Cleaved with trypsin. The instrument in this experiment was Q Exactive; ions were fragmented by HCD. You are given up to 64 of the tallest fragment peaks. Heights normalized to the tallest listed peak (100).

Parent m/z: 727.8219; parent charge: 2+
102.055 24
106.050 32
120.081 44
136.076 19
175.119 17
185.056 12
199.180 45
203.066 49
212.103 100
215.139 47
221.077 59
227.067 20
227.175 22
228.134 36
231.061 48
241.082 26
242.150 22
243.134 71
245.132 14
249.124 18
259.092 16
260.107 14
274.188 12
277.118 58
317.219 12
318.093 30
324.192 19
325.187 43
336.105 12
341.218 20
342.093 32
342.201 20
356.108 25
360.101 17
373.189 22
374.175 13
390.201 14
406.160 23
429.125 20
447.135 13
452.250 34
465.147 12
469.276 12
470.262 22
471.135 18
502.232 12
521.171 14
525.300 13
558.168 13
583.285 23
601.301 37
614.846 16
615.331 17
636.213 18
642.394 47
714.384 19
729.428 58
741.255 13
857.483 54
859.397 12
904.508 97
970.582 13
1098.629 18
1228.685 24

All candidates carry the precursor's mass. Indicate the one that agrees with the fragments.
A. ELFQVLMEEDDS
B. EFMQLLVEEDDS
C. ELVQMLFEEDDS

ELVQMLFEEDDS, labeled C. Number of matched b and y ions: 6 for A, 5 for B and 10 for C.

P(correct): 99%
Identified fragments: {"243.134": "b2", "221.077": "y2", "203.066": "y2-H2O", "215.139": "a2", "120.081": "imm. F", "601.301": "b5", "452.250": "b4-H2O", "342.093": "int(EDD-H2O)", "106.050": "y1", "318.093": "y3-H2O", "102.055": "a1", "406.160": "int(FEE)", "583.285": "b5-H2O", "470.262": "b4", "373.189": "int(QML)", "341.218": "int(LVQ)", "342.201": "b3", "324.192": "b3-H2O", "714.384": "b6", "360.101": "int(EDD)", "390.201": "int(LFE)", "447.135": "y4-H2O", "741.255": "y6", "465.147": "y4", "336.105": "y3"}